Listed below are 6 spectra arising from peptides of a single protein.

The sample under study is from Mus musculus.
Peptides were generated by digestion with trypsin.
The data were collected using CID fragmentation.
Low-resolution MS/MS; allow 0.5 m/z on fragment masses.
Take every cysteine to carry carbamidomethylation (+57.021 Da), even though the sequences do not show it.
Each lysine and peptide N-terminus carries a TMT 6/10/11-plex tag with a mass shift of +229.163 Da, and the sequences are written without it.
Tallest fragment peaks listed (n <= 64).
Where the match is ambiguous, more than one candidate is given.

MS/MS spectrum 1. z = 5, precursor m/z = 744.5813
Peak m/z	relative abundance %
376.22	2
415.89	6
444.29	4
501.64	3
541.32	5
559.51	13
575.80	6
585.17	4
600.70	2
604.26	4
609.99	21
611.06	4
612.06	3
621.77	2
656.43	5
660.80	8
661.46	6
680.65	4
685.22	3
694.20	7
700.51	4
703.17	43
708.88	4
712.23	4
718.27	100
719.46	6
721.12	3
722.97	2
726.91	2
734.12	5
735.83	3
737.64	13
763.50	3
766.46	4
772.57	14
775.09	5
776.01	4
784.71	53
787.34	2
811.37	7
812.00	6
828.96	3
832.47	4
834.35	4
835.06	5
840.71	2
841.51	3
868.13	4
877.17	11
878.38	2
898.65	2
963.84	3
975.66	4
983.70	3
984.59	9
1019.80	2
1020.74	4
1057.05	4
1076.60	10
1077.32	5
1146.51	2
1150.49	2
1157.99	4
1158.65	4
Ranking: {"DGIHNVEGVAVDWMGDNLYWTDDGPKK": 0.99}
Peak identities: 718.27 -> b12^2, 784.71 -> y9^2, 703.17 -> y8^2, 609.99 -> y7^2, 559.51 -> y6^2, 877.17 -> b14^2, 1076.60 -> b18^2, 766.46 -> b5, 1150.49 -> b9, 376.22 -> y1

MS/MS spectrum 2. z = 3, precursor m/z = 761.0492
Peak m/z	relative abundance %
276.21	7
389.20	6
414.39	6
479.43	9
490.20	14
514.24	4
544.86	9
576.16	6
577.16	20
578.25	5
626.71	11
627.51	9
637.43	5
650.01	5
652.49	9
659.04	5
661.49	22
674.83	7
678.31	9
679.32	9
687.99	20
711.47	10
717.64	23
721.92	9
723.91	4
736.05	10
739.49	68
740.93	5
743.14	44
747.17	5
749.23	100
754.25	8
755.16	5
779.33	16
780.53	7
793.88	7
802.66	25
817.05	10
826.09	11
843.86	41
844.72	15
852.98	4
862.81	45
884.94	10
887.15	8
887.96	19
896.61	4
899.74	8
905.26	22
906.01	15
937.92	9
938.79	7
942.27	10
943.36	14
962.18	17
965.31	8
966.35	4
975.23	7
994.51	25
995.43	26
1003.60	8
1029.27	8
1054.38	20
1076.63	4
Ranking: {"GWDTLYWTSYTTSTITR": 0.99}
Peak identities: 743.14 -> b10-H2O^2, 843.86 -> b12-H2O^2, 994.51 -> b15-H2O^2, 905.26 -> y15^2, 1054.38 -> b16^2, 577.16 -> y5, 779.33 -> y7, 490.20 -> y4, 626.71 -> b8^2, 942.27 -> y8, 937.92 -> b14-H2O^2, 678.31 -> y6, 1003.60 -> b15^2, 965.31 -> b6, 1029.27 -> y9, 276.21 -> y2, 780.53 -> y7 isotope, 389.20 -> y3, 659.04 -> y11^2, 578.25 -> y5 isotope, 852.98 -> b12^2, 966.35 -> b6 isotope

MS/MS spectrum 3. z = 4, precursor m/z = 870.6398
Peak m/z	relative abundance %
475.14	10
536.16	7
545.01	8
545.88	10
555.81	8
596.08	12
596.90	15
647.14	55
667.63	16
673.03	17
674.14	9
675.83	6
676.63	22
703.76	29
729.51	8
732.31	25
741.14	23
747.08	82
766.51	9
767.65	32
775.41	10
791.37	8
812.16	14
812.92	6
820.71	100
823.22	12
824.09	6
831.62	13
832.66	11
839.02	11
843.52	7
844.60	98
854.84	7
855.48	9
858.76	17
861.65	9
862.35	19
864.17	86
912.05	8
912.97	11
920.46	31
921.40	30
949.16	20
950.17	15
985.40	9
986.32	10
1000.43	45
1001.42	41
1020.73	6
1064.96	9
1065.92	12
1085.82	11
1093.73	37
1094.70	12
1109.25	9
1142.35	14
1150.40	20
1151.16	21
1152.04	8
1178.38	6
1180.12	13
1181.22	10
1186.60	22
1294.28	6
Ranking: {"AQDEFECANGECISFSLTCDGVSHCK": 0.99}
Peak identities: 820.71 -> b12^2 or y12^2, 844.60 -> y20^3, 864.17 -> y13^2, 1000.43 -> y15^2, 1093.73 -> y17^2, 920.46 -> y14^2, 949.16 -> b6, 1150.40 -> y18^2, 673.03 -> y3 or b4, 950.17 -> b6 isotope, 1180.12 -> b8, 596.08 -> y8^2, 1181.22 -> b8 isotope, 1064.96 -> y16^2, 1109.25 -> b7, 985.40 -> b15-H2O^2, 854.84 -> y13-H2O^2, 536.16 -> y2, 1294.28 -> b9

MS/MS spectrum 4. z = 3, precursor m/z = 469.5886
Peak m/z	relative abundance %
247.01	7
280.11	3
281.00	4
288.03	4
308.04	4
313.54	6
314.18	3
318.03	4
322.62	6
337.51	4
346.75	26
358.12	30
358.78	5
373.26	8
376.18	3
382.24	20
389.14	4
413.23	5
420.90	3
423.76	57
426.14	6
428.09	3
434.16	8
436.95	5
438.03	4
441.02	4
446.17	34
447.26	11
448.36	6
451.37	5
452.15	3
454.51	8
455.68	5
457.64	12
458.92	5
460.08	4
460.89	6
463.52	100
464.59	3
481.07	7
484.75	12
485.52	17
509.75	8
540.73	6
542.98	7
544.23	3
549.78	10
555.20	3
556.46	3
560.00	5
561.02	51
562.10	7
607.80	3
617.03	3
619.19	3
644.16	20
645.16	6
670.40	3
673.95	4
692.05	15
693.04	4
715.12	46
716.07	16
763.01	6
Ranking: {"IETAAMDGTLR": 0.99}
Peak identities: 463.52 -> parent-H2O^3, 423.76 -> b6^2, 561.02 -> y5, 715.12 -> b5, 446.17 -> y4, 358.12 -> b5^2, 346.75 -> y6^2, 382.24 -> y7^2, 644.16 -> b4, 716.07 -> b5 isotope, 692.05 -> y6, 447.26 -> y4 isotope, 562.10 -> y5 isotope, 645.16 -> b4 isotope, 288.03 -> y2, 693.04 -> y6 isotope, 389.14 -> y3

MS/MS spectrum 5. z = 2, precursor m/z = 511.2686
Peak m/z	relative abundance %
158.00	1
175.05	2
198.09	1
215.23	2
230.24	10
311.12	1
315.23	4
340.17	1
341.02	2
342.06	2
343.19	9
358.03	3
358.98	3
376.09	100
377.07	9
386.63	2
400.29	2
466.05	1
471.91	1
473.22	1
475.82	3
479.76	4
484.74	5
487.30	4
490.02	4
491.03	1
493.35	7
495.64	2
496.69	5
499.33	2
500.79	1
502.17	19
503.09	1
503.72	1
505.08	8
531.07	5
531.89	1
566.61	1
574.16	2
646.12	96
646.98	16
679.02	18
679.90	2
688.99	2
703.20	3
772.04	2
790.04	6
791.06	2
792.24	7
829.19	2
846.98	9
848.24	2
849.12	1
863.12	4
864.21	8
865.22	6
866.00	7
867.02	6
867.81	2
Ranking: {"IGMDGSGR": 0.99}
Peak identities: 376.09 -> y4, 646.12 -> b4, 502.17 -> parent-H2O^2, 679.02 -> y7, 646.98 -> b4 isotope, 343.19 -> b1, 377.07 -> y4 isotope, 846.98 -> b7, 790.04 -> b6, 531.07 -> b3, 315.23 -> a1, 703.20 -> b5, 358.98 -> y4-NH3, 358.03 -> y4-H2O, 679.90 -> y7 isotope, 175.05 -> y1, 791.06 -> b6 isotope, 531.89 -> b3 isotope

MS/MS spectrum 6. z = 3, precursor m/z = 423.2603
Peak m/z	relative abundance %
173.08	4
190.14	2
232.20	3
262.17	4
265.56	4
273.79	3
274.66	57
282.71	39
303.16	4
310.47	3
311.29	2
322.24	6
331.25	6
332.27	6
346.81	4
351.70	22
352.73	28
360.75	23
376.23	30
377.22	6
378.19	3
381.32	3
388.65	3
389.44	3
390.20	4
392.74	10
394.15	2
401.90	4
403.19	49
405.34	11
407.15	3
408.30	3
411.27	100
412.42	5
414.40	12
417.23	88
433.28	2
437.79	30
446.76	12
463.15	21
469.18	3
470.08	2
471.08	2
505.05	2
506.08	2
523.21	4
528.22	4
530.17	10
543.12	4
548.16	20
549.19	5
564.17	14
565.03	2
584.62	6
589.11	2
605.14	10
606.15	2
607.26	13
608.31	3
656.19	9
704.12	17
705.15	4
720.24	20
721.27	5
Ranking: {"DIFVTSK": 0.98}
Peak identities: 417.23 -> parent-H2O^3, 403.19 -> b5^2, 282.71 -> y3^2, 376.23 -> y1, 437.79 -> b6-H2O^2, 352.73 -> b4^2, 463.15 -> y2, 704.12 -> b4, 564.17 -> y3, 446.76 -> b6^2, 605.14 -> b3, 377.22 -> y1 isotope, 705.15 -> b4 isotope, 606.15 -> b3 isotope, 565.03 -> y3 isotope

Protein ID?
Prolow-density lipoprotein receptor-related protein 1 (Lrp1, Q91ZX7).